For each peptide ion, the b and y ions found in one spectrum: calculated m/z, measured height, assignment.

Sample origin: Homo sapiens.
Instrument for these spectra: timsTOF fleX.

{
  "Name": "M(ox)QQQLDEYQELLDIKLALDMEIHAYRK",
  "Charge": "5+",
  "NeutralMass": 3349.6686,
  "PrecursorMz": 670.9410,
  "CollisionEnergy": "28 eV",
  "ms2": {"404.160": [6103, "b(3)"],"466.277": [6694, "y(3)"],"532.218": [9999, "b(4)"],"537.314": [3982, "y(4)"],"638.329": [6611, "y(10)^2+"],"645.302": [4575, "b(5)"],"674.373": [4660, "y(5)"],"730.390": [5678, "y(12)^2+"],"760.329": [2287, "b(6)"],"794.437": [5507, "y(13)^2+"],"889.372": [5000, "b(7)"],"908.493": [6440, "y(15)^2+"],"965.035": [5000, "y(16)^2+"],"1021.577": [2795, "y(17)^2+"],"1047.540": [2712, "y(8)"],"1052.435": [3728, "b(8)"],"1150.128": [1102, "y(19)^2+"],"1162.567": [3134, "y(9)"],"1180.494": [3305, "b(9)"]}
}

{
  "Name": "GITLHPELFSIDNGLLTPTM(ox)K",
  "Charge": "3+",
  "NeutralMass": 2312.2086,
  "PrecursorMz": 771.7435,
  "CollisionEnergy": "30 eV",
  "ms2": {"492.249": [8661, "y(4)"],"522.303": [2834, "b(5)"],"548.295": [5434, "b(10)^2+"],"553.282": [1496, "y(10)^2+"],"593.296": [7714, "y(5)"],"619.356": [1575, "b(6)"],"662.351": [866, "b(12)^2+"],"706.380": [9999, "y(6)"],"719.372": [5903, "b(13)^2+"],"747.883": [9921, "b(14)^2+"],"748.399": [3779, "b(7)"],"804.425": [3071, "b(15)^2+"],"819.464": [4172, "y(7)"],"860.967": [6533, "b(16)^2+"],"861.483": [2519, "b(8)"],"876.486": [3623, "y(8)"],"896.464": [1889, "y(16)^2+"],"911.491": [4253, "b(17)^2+"],"990.529": [2834, "y(9)"],"1008.551": [5434, "b(9)"],"1072.059": [2912, "y(19)^2+"],"1095.583": [3071, "b(10)"],"1105.556": [2834, "y(10)"],"1208.667": [3386, "b(11)"],"1323.694": [1575, "b(12)"],"1494.759": [2362, "b(14)"]}
}

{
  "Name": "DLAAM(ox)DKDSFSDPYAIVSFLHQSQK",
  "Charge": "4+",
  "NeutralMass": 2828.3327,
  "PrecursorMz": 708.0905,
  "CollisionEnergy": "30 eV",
  "ms2": {"482.208": [7289, "b(9)^2+"],"490.262": [7289, "y(4)"],"593.833": [8129, "y(10)^2+"],"656.772": [6259, "b(12)^2+"],"759.409": [9999, "y(13)^2+"],"974.505": [4206, "y(8)"],"1257.695": [4860, "y(11)"],"1312.536": [3083, "b(12)"]}
}

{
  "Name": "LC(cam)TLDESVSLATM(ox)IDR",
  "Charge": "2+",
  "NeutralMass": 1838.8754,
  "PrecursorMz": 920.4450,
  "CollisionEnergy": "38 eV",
  "ms2": {"488.254": [9867, "b(4)"],"603.281": [7065, "b(5)"],"651.313": [9999, "y(5)"],"722.350": [5732, "y(6)"],"819.355": [7201, "b(7)"],"835.434": [7201, "y(7)"],"918.424": [6801, "b(8)"],"922.466": [3999, "y(8)"],"1021.535": [3066, "y(9)"],"1108.567": [6000, "y(10)"],"1118.540": [1200, "b(10)"],"1237.609": [4133, "y(11)"],"1352.636": [2534, "y(12)"],"1566.768": [5068, "y(14)"],"1665.771": [4267, "b(15)"]}
}

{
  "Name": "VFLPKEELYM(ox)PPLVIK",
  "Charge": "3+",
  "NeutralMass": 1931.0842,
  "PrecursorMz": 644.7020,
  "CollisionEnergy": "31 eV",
  "ms2": {"360.228": [6489, "b(3)"],"457.281": [1064, "b(4)"],"560.308": [7446, "b(9)^2+"],"569.402": [4255, "y(5)"],"666.455": [9999, "y(6)"],"738.413": [6274, "y(12)^2+"],"786.939": [9999, "y(13)^2+"],"787.420": [6703, "b(13)^2+"],"813.490": [6381, "y(7)"],"843.461": [7021, "b(7)"],"843.481": [9042, "y(14)^2+"],"917.015": [3298, "y(15)^2+"],"956.545": [5317, "b(8)"],"1119.609": [3510, "b(9)"]}
}

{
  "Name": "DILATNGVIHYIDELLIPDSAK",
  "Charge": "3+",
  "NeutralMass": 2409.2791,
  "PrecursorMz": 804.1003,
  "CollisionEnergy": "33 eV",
  "ms2": {"229.118": [5209, "b(2)"],"305.182": [2441, "y(3)"],"342.202": [2253, "b(3)"],"413.239": [4084, "b(4)"],"420.209": [2441, "y(4)"],"514.287": [1033, "b(5)"],"517.262": [9999, "y(5)"],"517.785": [469, "b(10)^2+"],"599.317": [1691, "b(11)^2+"],"628.330": [892, "b(6)"],"630.346": [4975, "y(6)"],"655.859": [2019, "b(12)^2+"],"685.352": [4553, "b(7)"],"688.869": [3803, "y(12)^2+"],"713.372": [3896, "b(13)^2+"],"743.430": [6010, "y(7)"],"757.398": [2722, "y(13)^2+"],"777.894": [3850, "b(14)^2+"],"784.420": [563, "b(8)"],"813.940": [3567, "y(14)^2+"],"834.436": [2488, "b(15)^2+"],"856.514": [2441, "y(8)"],"863.475": [5541, "y(15)^2+"],"890.978": [1080, "b(16)^2+"],"891.985": [3662, "y(16)^2+"],"949.007": [2207, "y(17)^2+"],"985.556": [1080, "y(9)"],"999.531": [6523, "y(18)^2+"],"1034.563": [3051, "b(10)"],"1035.049": [3381, "y(19)^2+"],"1091.591": [4365, "y(20)^2+"],"1097.076": [3474, "b(20)^2+"],"1100.583": [2019, "y(10)"],"1197.626": [1691, "b(11)"],"1213.667": [469, "y(11)"],"1376.731": [1597, "y(12)"],"1425.737": [1315, "b(13)"],"1513.790": [892, "y(13)"],"1554.780": [1361, "b(14)"]}
}

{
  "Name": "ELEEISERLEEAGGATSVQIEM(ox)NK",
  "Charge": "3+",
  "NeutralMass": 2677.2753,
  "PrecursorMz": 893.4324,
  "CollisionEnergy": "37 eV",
  "ms2": {"372.177": [5219, "b(3)"],"408.191": [1913, "y(3)"],"482.742": [5043, "y(8)^2+"],"493.743": [4870, "b(8)^2+"],"501.219": [3825, "b(4)"],"537.234": [7651, "y(4)"],"550.285": [1999, "b(9)^2+"],"568.784": [4694, "y(10)^2+"],"597.295": [9999, "y(11)^2+"],"614.303": [3564, "b(5)"],"614.806": [6259, "b(10)^2+"],"625.806": [1565, "y(12)^2+"],"650.318": [7738, "y(5)"],"661.324": [6523, "y(13)^2+"],"679.328": [6523, "b(11)^2+"],"714.846": [5912, "b(12)^2+"],"743.357": [4433, "b(13)^2+"],"771.868": [5043, "b(14)^2+"],"778.376": [5478, "y(6)"],"790.367": [5825, "y(15)^2+"],"807.386": [6869, "b(15)^2+"],"857.910": [5302, "b(16)^2+"],"877.445": [3999, "y(7)"],"964.477": [956, "y(8)"],"986.479": [2522, "b(8)"],"989.481": [4956, "y(18)^2+"],"1014.990": [3564, "b(19)^2+"],"1032.997": [5302, "y(19)^2+"],"1065.525": [2174, "y(9)"],"1071.532": [2261, "b(20)^2+"],"1089.539": [5219, "y(20)^2+"],"1099.563": [1999, "b(9)"],"1136.053": [3740, "b(21)^2+"],"1136.562": [4609, "y(10)"],"1209.571": [6088, "b(22)^2+"],"1228.606": [870, "b(10)"],"1357.648": [4260, "b(11)"],"1485.707": [4694, "b(13)"],"1542.728": [2522, "b(14)"]}
}

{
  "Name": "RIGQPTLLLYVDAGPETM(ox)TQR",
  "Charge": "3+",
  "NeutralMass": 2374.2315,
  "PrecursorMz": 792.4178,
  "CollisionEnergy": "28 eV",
  "ms2": {"303.178": [5390, "y(2)"],"404.225": [6689, "y(3)"],"439.705": [4675, "y(7)^2+"],"440.274": [2661, "b(8)^2+"],"455.272": [5390, "b(4)"],"468.216": [6039, "y(8)^2+"],"496.816": [3767, "b(9)^2+"],"503.735": [3960, "y(9)^2+"],"551.261": [5390, "y(4)"],"561.248": [5000, "y(10)^2+"],"578.348": [6884, "b(10)^2+"],"610.782": [4804, "y(11)^2+"],"627.882": [6948, "b(11)^2+"],"652.308": [2856, "y(5)"],"653.373": [4804, "b(6)"],"685.396": [5585, "b(12)^2+"],"692.314": [4416, "y(12)^2+"],"720.914": [4804, "b(13)^2+"],"749.425": [6752, "b(14)^2+"],"766.457": [1883, "b(7)"],"781.351": [2142, "y(6)"],"805.398": [3506, "y(14)^2+"],"862.473": [2273, "b(16)^2+"],"878.404": [9999, "y(7)"],"879.541": [4741, "b(8)"],"912.996": [4741, "b(17)^2+"],"935.425": [7270, "y(8)"],"960.990": [3701, "y(17)^2+"],"986.514": [2986, "b(18)^2+"],"992.625": [1817, "b(9)"],"1006.462": [2856, "y(9)"],"1121.489": [4221, "y(10)"],"1155.688": [1688, "b(10)"],"1220.558": [1688, "y(11)"],"1254.757": [1233, "b(11)"],"1383.621": [1883, "y(12)"],"1440.821": [1233, "b(13)"],"1497.842": [1299, "b(14)"]}
}

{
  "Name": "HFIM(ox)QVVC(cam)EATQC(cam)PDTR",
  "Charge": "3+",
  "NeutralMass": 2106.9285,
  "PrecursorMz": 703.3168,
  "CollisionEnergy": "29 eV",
  "ms2": {"337.160": [6176, "b(5)^2+"],"386.694": [4484, "b(6)^2+"],"388.671": [7280, "y(6)^2+"],"398.219": [4558, "b(3)"],"436.228": [6323, "b(7)^2+"],"439.195": [4853, "y(7)^2+"],"474.714": [6913, "y(8)^2+"],"488.246": [809, "y(4)"],"516.244": [3969, "b(8)^2+"],"545.254": [3381, "b(4)"],"580.765": [8822, "b(9)^2+"],"616.284": [5000, "b(10)^2+"],"619.250": [7353, "y(10)^2+"],"648.277": [6689, "y(5)"],"666.807": [4191, "b(11)^2+"],"668.785": [2206, "y(11)^2+"],"673.313": [5663, "b(5)"],"772.381": [3530, "b(6)"],"776.336": [9999, "y(6)"],"810.852": [4780, "b(13)^2+"],"855.866": [3750, "y(14)^2+"],"859.378": [1396, "b(14)^2+"],"871.449": [9926, "b(7)"],"877.383": [2059, "y(7)"],"948.420": [3676, "y(8)"],"967.416": [662, "b(16)^2+"],"1031.480": [8236, "b(8)"],"1077.463": [2353, "y(9)"],"1160.523": [2353, "b(9)"],"1231.560": [2646, "b(10)"],"1237.494": [2868, "y(10)"],"1336.562": [2353, "y(11)"]}
}

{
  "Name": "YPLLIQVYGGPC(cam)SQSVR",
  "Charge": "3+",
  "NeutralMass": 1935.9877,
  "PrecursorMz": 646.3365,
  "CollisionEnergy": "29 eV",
  "ms2": {"361.219": [1666, "y(3)"],"417.200": [9853, "y(7)^2+"],"445.711": [4565, "y(8)^2+"],"474.222": [8041, "y(9)^2+"],"487.292": [2246, "b(4)"],"489.278": [3044, "y(4)"],"555.753": [6664, "y(10)^2+"],"576.310": [4057, "y(5)"],"600.376": [3188, "b(5)"],"605.288": [4130, "y(11)^2+"],"669.317": [5507, "y(12)^2+"],"728.434": [3984, "b(6)"],"736.341": [3332, "y(6)"],"782.401": [2102, "y(14)^2+"],"827.503": [5361, "b(7)"],"833.393": [9999, "y(7)"],"887.469": [1594, "y(16)^2+"],"890.415": [4204, "y(8)"],"947.436": [4492, "y(9)"],"990.566": [1449, "b(8)"],"1047.587": [3840, "b(9)"],"1104.609": [2971, "b(10)"],"1110.500": [4057, "y(10)"]}
}

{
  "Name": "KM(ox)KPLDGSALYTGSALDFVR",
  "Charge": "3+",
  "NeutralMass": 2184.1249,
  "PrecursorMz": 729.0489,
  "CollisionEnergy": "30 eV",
  "ms2": {"472.747": [5981, "b(9)^2+"],"529.289": [9999, "b(10)^2+"],"536.283": [3247, "y(4)"],"564.788": [5214, "y(10)^2+"],"610.821": [8031, "b(11)^2+"],"649.367": [5214, "y(5)"],"661.345": [8803, "b(12)^2+"],"689.855": [1709, "b(13)^2+"],"720.404": [854, "y(6)"],"729.396": [8290, "b(6)"],"733.371": [3674, "b(14)^2+"],"807.436": [1965, "y(7)"],"864.457": [4357, "y(8)"],"882.945": [4870, "b(17)^2+"],"965.505": [3759, "y(9)"],"1057.571": [2051, "b(10)"],"1128.568": [3332, "y(10)"],"1220.634": [1880, "b(11)"]}
}

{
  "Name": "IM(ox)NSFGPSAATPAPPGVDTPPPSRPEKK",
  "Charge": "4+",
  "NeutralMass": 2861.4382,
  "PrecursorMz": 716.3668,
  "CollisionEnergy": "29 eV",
  "ms2": {"752.910": [7319, "y(14)^2+"],"763.344": [2561, "b(7)"],"801.436": [9999, "y(15)^2+"],"836.954": [9145, "y(16)^2+"],"850.376": [4633, "b(8)"],"885.481": [4511, "y(17)^2+"]}
}

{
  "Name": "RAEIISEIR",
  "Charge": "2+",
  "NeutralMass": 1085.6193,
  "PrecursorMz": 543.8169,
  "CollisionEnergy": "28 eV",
  "ms2": {"357.188": [7533, "b(3)"],"504.278": [8442, "y(4)"],"583.356": [5971, "b(5)"],"617.362": [9091, "y(5)"],"799.431": [9999, "b(7)"],"912.515": [8183, "b(8)"],"930.525": [6752, "y(8)"]}
}